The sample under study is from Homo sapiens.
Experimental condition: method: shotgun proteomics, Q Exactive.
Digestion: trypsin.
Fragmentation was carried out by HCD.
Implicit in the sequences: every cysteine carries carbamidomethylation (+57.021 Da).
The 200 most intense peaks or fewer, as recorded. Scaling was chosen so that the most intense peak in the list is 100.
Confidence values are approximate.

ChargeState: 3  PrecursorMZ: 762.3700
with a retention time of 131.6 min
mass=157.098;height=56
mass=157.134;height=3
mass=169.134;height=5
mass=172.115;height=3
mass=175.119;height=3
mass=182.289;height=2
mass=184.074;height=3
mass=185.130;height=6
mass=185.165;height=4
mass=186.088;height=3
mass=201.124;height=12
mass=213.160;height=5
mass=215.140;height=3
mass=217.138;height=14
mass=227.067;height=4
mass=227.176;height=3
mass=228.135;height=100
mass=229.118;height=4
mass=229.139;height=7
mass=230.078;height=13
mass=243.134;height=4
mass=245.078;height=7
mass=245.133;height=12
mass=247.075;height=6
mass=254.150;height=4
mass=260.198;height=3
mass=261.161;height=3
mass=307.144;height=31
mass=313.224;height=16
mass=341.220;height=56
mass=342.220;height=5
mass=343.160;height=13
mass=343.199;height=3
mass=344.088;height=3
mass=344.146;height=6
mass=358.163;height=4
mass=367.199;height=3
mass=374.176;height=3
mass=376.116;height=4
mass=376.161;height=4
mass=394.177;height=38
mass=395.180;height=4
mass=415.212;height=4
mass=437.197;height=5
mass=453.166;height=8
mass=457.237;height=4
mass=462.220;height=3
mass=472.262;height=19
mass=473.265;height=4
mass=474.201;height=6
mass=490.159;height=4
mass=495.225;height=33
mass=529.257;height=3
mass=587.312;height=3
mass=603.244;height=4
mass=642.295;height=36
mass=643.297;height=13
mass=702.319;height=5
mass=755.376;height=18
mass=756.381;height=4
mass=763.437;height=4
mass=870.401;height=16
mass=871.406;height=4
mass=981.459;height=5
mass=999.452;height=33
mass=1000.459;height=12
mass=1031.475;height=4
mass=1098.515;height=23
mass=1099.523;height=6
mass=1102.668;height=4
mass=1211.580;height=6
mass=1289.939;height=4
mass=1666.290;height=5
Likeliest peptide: (+43.01)-LALMLNDMELVEDIFTSCK
Estimated probability: 99%
Other candidates: none close
Bonds covered: 12 of 18 | Protein match: 26S proteasome non-ATPase regulatory subunit 2 (PSMD2, Q13200) | Taxon: Homo sapiens | Precursor neutral mass: 2284.088 Da
Matched peaks: 157.098: b1; 157.134: int AL-CO; 185.130: int AL; 185.165: int LV-CO; 201.124: int VE-CO; 213.160: int LV; 215.140: int EL-CO; 217.138: int LM-CO; 227.067: int ED-H2O; 228.135: b2; 229.118: int VE; 229.139: b2 13C; 230.078: int ND; 243.134: int EL; 245.078: int ED; 245.133: int LM; 247.075: int DM; 261.161: int IF; 307.144: y2; 313.224: a3; 341.220: b3; 342.220: b3 13C; 343.160: int LND; 344.146: int VED; 358.163: int EDI; 374.176: int MEL; 376.116: int DME; 376.161: y3-H2O; 394.177: y3; 395.180: y3 13C; 472.262: b4; 473.265: b4 13C; 474.201: int MLND; 490.159: int NDME; 495.225: y4; 642.295: y5; 643.297: y5 13C; 755.376: y6; 756.381: y6 13C; 870.401: y7; 871.406: y7 13C; 999.452: y8; 1000.459: y8 13C; 1098.515: y9; 1099.523: y9 13C